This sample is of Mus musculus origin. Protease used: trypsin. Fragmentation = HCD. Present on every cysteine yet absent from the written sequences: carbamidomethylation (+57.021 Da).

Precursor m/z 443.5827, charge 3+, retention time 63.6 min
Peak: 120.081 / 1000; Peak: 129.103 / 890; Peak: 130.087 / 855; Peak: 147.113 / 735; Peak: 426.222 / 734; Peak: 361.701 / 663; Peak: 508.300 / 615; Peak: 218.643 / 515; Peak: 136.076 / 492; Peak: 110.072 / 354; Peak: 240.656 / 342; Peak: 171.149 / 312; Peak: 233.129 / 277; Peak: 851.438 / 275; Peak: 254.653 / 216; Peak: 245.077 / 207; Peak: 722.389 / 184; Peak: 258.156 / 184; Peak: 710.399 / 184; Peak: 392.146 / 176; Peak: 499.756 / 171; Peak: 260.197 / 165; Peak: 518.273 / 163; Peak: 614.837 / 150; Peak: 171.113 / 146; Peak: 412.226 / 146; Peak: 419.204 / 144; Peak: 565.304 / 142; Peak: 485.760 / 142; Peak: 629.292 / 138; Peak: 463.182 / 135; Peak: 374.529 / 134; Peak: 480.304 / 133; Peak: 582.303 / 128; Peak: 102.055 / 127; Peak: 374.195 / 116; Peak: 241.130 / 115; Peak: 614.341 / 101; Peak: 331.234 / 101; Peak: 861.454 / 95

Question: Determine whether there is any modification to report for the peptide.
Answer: No.

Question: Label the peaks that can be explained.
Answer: 147.11 (y1), 260.20 (y2), 331.23 (y3), 614.34 (y10^2), 258.16 (b2), 508.30 (b4), 254.65 (b4^2), 722.39 (b6), 361.70 (b6^2), 851.44 (b7), 426.22 (b7^2), 499.76 (b8^2), 129.10 (y1-18), 130.09 (y1-17), 241.13 (b2-17), 480.30 (a4), 245.08 (internal-DE), 392.15 (internal-DEF), 463.18 (internal-DEFA), 102.06 (E immonium), 110.07 (H immonium), 120.08 (F immonium), 614.84 (y10^2 13C)

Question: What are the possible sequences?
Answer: TRIHVDEFALK, probability 0.99

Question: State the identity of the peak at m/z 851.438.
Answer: m/z 851.438 is b7: the first 7 residues (TRIHVDE), charge 1+.

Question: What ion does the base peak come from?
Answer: The ion F immonium gives the peak at m/z 120.081; it corresponds to the immonium ion of phenylalanine.